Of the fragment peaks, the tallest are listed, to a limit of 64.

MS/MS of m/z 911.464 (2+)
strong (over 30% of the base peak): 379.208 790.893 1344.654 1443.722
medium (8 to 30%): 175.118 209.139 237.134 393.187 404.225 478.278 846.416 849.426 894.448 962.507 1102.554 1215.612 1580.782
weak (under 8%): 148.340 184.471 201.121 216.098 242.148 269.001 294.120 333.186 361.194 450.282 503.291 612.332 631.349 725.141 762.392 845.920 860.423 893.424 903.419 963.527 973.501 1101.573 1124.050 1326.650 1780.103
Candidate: LQHVED(-18.01)GVLSMQVASAR
Match confidence: 90%
Could also be: none
Modifications: dehydration on D6
Formula: C77H128N24O25S
Monoisotopic mass: 1820.9203 Da
Intensity explained: 87%
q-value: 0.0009
Residues whose order the peaks leave open: L1-Q2, D6-V8, S15-A16
Interpreted peaks:
  175.12 y1
  201.12 int LS
  209.14 int HV-CO
  237.13 int HV
  242.15 b2
  333.19 y3
  361.19 b3-H2O
  379.21 b3
  404.23 y4
  450.28 a4
  478.28 b4
  503.29 y5
  631.35 y6
  762.39 y7
  790.89 y15^2+
  845.92 y16-H2O^2+
  846.42 y16-NH3^2+
  849.43 y8
  860.42 b8
  962.51 y9
  973.50 b9
  1101.57 y11-NH3
  1215.61 y12
  1326.65 y13-H2O
  1344.65 y13
  1443.72 y14
  1580.78 y15

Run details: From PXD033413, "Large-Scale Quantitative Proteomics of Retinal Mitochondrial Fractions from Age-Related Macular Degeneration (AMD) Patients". The sample is from Homo sapiens. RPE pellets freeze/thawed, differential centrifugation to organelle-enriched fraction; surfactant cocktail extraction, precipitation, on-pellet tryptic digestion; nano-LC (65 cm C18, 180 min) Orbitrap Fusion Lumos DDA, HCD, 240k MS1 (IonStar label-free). The sample: material: retinal pigment epithelium, organelle-enriched fraction; clinical group: no AMD (Minnesota Grading System stage 1). Peptides were produced with trypsin as the protease. MS instrument: Orbitrap Fusion Lumos.